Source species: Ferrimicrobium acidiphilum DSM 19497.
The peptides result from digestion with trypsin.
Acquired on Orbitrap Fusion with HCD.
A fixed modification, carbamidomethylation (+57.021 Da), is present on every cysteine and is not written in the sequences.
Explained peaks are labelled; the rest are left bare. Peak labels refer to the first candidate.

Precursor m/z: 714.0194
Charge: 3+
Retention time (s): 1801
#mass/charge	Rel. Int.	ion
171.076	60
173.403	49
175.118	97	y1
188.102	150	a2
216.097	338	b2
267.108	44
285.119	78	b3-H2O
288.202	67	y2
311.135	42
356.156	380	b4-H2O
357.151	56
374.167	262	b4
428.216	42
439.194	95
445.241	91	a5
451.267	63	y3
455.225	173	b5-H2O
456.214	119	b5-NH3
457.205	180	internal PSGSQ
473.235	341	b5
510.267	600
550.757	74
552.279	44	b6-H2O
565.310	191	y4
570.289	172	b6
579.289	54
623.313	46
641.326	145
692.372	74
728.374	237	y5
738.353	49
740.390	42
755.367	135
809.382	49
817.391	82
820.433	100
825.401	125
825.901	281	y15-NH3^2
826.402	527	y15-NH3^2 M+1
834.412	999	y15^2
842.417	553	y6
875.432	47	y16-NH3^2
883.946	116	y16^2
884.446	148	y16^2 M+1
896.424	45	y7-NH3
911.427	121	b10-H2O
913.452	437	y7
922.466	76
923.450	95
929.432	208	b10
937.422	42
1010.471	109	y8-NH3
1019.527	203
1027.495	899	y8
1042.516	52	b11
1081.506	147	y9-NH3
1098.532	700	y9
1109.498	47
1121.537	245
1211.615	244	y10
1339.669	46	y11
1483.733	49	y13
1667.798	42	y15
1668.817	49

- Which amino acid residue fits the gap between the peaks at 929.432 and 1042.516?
  Here the gap is 113.084, a match for leucine or isoleucine (L/I) with its residue mass of 113.084.

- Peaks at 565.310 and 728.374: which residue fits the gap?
  The gap equals 163.064 and corresponds to tyrosine (Y), which has a residue mass of 163.063.

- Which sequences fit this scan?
  * NTSAVPSGSQLANANYNYIR [99%]